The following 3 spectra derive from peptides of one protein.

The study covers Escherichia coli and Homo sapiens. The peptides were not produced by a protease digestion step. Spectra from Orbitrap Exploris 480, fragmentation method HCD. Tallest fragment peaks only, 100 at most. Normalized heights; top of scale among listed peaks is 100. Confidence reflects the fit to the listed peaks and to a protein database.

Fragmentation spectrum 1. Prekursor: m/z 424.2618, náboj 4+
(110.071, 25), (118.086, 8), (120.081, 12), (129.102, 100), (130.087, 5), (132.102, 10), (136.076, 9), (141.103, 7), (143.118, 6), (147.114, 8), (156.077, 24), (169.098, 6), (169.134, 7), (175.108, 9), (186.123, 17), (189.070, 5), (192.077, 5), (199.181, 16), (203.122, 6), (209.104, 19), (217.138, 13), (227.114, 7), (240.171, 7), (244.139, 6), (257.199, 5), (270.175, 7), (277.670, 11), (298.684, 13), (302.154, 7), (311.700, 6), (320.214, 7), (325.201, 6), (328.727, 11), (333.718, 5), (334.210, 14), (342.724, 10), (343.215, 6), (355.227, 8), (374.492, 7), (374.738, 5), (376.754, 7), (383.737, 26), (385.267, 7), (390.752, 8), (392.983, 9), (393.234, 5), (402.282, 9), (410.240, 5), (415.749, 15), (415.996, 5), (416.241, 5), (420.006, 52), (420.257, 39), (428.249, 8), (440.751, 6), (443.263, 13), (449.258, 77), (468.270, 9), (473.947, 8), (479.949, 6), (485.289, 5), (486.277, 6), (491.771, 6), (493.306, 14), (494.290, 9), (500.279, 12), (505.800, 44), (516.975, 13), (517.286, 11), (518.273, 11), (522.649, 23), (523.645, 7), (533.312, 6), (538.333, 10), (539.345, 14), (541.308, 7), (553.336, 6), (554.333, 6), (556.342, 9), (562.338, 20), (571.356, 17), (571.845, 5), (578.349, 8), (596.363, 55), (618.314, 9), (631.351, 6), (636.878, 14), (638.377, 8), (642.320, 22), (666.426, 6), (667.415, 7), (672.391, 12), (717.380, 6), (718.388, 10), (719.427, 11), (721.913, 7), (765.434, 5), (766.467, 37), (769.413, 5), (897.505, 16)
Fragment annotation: y1 +K = 147.11, y3 +RV = 402.28, y4 +H = 539.35, y4²⁺ = 270.18, y5 +G = 596.36, y5²⁺ = 298.68, y6²⁺ +I = 355.23, y7 +G = 766.47, y7²⁺ = 383.74, y8 +M = 897.51, y8²⁺ = 449.26, y9²⁺ +I = 505.80, y10²⁺ +L = 562.34, y13²⁺ +EGK = 719.43, y13³⁺ = 479.95, y14³⁺ +K = 522.65, b2 +KK = 257.20, b2²⁺ = 129.10, b4 +EG = 443.26, b5 +K = 571.36, b6²⁺ +L = 342.72, b11²⁺ = 578.35, y1-NH3 = 130.09, b2-NH3 = 240.17, b5-NH3 = 554.33, b5-NH3²⁺ = 277.67, b6-H2O = 666.43, b6-NH3 = 667.42, b6-H2O²⁺ = 333.72, b6-NH3²⁺ = 334.21, b7-NH3²⁺ = 390.75, precursor-NH3⁴⁺ = 420.01, internal GK = 186.12, internal MG = 189.07, internal IMG = 302.15, internal HRV = 393.23, internal EGKL = 428.25, imm(H) = 110.07, precursor-NH3⁴⁺ isotope = 420.26
Candidates:
* KKEGKLIMGIGHRVK: 99%

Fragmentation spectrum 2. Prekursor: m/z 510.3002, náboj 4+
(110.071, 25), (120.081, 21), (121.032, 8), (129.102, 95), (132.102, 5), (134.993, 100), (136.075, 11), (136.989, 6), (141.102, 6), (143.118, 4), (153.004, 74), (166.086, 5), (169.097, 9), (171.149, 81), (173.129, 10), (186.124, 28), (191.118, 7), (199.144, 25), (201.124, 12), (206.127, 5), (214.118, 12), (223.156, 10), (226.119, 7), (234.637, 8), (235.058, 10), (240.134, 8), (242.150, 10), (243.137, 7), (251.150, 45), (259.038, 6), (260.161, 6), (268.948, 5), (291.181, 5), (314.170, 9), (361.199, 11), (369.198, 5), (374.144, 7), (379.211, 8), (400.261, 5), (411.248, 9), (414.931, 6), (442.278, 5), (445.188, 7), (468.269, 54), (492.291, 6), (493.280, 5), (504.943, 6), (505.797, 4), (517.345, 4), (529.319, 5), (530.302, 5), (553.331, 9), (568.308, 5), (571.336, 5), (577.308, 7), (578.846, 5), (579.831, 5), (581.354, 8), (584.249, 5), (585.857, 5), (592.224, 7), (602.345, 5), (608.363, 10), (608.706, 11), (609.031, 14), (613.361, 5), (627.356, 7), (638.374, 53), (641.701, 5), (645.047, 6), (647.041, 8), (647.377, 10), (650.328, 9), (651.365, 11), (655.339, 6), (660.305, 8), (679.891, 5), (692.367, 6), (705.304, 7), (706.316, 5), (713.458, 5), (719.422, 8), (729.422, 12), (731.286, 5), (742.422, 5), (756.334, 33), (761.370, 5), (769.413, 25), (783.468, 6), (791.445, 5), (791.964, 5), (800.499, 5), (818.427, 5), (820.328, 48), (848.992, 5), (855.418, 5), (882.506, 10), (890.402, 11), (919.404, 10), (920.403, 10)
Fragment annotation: y3 +HRV = 411.25, y3²⁺ = 206.13, y4 +G = 468.27, y4²⁺ = 234.64, y5 +I = 581.35, y5²⁺ = 291.18, y6 +G = 638.37, y7 +M = 769.41, y8 +I = 882.51, y13²⁺ = 719.42, y14²⁺ +K = 783.47, y15²⁺ +M = 848.99, y16³⁺ +K = 609.03, y17³⁺ +N = 647.04, b2 +VN = 214.12, b5³⁺ +KMK = 201.12, b10²⁺ = 578.85, b13²⁺ +IMG = 729.42, a2 = 186.12, precursor-H2O⁴⁺ = 505.80, imm(H) = 110.07, y17³⁺ isotope = 647.38
Candidates:
* VNKMKKEGKLIMGIGHRV: 99%

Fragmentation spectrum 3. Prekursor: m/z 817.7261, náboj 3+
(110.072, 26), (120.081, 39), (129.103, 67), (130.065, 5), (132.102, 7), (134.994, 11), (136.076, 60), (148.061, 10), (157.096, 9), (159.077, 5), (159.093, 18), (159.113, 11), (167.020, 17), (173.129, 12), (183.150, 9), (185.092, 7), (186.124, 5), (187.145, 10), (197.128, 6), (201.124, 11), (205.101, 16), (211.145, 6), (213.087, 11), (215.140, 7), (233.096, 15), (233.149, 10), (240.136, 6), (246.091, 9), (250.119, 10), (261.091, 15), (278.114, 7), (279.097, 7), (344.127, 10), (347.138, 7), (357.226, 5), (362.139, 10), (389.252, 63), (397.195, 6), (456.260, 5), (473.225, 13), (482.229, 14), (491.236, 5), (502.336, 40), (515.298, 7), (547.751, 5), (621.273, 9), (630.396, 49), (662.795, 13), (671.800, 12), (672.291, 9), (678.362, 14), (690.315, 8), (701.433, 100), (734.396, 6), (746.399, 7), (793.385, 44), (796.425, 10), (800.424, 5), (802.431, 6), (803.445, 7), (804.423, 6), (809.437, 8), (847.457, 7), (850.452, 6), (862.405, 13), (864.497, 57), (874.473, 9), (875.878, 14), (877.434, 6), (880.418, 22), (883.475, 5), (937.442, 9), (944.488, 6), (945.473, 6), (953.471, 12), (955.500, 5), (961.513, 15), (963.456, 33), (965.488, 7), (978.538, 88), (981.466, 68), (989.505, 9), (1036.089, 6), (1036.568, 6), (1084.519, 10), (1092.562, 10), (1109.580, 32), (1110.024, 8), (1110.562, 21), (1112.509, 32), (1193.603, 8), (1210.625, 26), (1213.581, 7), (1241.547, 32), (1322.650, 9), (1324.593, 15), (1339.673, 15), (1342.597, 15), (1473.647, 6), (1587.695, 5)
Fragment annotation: y1 +I = 132.10, y2 +T = 233.15, y3 +R = 389.25, y4 +I = 502.34, y5 +Q = 630.40, y6 +A = 701.43, y7 +Y = 864.50, y8 +N = 978.54, y9 +M = 1109.58, y10 +T = 1210.63, y11 +E = 1339.67, b2 +SL = 201.12, b3 +R = 357.23, b5 +SA = 515.30, b6 +Y = 678.36, b7 +D = 793.39, b7²⁺ = 397.20, b8 +S = 880.42, b9 +T = 981.47, b9²⁺ = 491.24, b10 +M = 1112.51, b11 +E = 1241.55, b11²⁺ = 621.27, b12 +T = 1342.60, b12²⁺ = 671.80, b13 +M = 1473.65, b14 +N = 1587.70, b15²⁺ +Y = 875.88, b19²⁺ = 1110.02, y2-H2O = 215.14, y3-H2O²⁺ = 186.12, y8-NH3 = 961.51, y9-NH3 = 1092.56, y10-NH3 = 1193.60, y11-NH3 = 1322.65, b8-H2O = 862.41, b9-H2O = 963.46, b9-H2O²⁺ = 482.23, b10-H2O²⁺ = 547.75, b12-H2O = 1324.59, b12-H2O²⁺ = 662.80, a2 = 173.13, a9 = 953.47, a10 = 1084.52, internal SA = 159.08, internal TM-CO = 205.10, internal TM = 233.10, internal MN = 246.09, internal NY-CO = 250.12, internal ME = 261.09, internal NY = 278.11, internal YD = 279.10, internal TME-H2O = 344.13, internal TMN = 347.14, internal TME = 362.14, imm(Y) = 136.08
Candidates:
* SLRSAYDSTMETMNYAQIRTI: 99%

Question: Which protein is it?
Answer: ATP-citrate synthase (ACLY, P53396, Homo sapiens).

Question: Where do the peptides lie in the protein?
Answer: SLRSAYDSTMETMNYAQIRTI (574-594), VNKMKKEGKLIMGIGHRV (960-977), KKEGKLIMGIGHRVK (964-978).

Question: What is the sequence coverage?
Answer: In residues: 40 of 1101, or 4%.